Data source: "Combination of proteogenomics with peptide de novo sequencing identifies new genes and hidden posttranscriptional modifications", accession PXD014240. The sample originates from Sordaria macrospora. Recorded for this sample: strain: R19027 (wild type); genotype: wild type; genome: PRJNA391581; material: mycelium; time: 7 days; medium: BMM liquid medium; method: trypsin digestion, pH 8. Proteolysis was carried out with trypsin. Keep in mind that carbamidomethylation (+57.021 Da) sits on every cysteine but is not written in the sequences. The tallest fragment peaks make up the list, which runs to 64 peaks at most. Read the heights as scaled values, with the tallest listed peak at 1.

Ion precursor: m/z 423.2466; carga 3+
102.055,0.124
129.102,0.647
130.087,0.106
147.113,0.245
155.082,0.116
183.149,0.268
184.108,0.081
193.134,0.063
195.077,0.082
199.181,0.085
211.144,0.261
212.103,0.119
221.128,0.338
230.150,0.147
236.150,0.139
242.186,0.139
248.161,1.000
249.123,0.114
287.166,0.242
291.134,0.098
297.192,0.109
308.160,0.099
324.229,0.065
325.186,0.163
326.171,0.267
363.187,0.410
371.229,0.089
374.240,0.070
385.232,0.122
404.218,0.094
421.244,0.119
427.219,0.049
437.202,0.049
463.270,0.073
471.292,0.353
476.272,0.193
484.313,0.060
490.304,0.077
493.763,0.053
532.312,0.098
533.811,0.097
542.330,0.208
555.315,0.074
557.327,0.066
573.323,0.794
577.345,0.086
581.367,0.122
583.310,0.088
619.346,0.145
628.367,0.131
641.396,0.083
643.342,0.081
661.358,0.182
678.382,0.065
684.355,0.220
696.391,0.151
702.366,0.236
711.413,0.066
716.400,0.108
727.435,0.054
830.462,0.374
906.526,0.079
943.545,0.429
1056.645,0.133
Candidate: NPLLKEPLDTK (high)
Molecular formula: C57H98N14O18
Theoretical neutral mass: 1266.7184 Da
Intensity explained: 69%
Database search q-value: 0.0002
Protein: Phosphoketolase (SMACR_06396, A0A8S8ZI62)
Location: 55-65
Protein's organism: Sordaria macrospora
Measured neutral mass: 1266.718 Da
What each peak is: 102.055 = E immonium | 129.102 = y1-H2O | 130.087 = y1-NH3 | 147.113 = y1 | 183.149 = internal PL-CO | 184.108 = a2 | 195.077 = b2-NH3 | 211.144 = internal PL | 212.103 = b2 | 230.150 = y2-H2O | 242.186 = internal LK | 248.161 = y2 | 287.166 = y5++ | 297.192 = a3 | 308.160 = b3-NH3 | 324.229 = internal PLL | 325.186 = b3 | 326.171 = internal PLD | 363.187 = y3 | 371.229 = internal LKE | 385.232 = y10+++ | 421.244 = b4-NH3 | 427.219 = internal PLDT | 463.270 = y8-H2O++ | 476.272 = y4 | 484.313 = internal LLKE | 555.315 = y5-H2O | 573.323 = y5 | 577.345 = y10++ | 581.367 = internal PLLKE | 678.382 = b6-NH3 | 684.355 = y6-H2O | 702.366 = y6 | 830.462 = y7 | 943.545 = y8